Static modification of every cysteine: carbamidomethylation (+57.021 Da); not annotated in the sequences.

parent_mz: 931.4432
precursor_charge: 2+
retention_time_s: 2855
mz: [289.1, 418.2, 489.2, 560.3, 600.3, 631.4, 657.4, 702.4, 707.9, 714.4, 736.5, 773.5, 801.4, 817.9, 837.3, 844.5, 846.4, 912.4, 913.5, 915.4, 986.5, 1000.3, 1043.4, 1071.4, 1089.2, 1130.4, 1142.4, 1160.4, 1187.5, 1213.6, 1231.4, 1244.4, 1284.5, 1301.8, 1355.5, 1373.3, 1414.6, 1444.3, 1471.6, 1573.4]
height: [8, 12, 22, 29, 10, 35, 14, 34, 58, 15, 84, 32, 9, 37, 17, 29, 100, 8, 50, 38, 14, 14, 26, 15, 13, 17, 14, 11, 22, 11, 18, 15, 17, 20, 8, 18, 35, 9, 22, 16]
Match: GIGYGP[+15.9949]GGGSGAAAAAAAAEGGR, probability 90%
Calculated monoisotopic mass: 1860.8715 Da
Error: +0.2 ppm
Intensity explained: 88%
Bond coverage: 19 of 22
Protein: Major ampullate spidroin 3B variant 1 (MaSp3B1, A0A8X6QY90)
Protein positions: 295-317
Precursor neutral mass: 1860.872 Da
Peaks accounted for:
  846.4 y21 2+
  736.5 y19 2+
  707.9 y18 2+
  915.4 y11
  817.9 y20 2+
  1414.6 y18
  631.4 y7
  702.4 y8
  773.5 y9
  560.3 y6
  844.5 y10
  1043.4 y13
  1187.5 y15
  1471.6 y19
  489.2 y5
  1301.8 y17
  1231.4 b16
  1284.5 b17-H2O or y17-NH3
  1130.4 y14
  1573.4 b20
  1071.4 b14-H2O
  714.4 b9-H2O
  1244.4 y16
  1000.3 b13-H2O
  986.5 y12
  657.4 b8-H2O
  1142.4 b15-H2O
  418.2 y4
  1213.6 b16-H2O
  1160.4 b15
  600.3 b7-H2O
  801.4 b10-H2O
  289.1 y3
  1355.5 b18-H2O

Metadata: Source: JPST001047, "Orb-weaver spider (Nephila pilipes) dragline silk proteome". In terms of species, the sample is from Nephila pilipes. Sample conditions: material: dragline silk. Digestion: trypsin. The data come from LTQ Orbitrap. Low-resolution MS/MS; allow 0.5 m/z on fragment masses.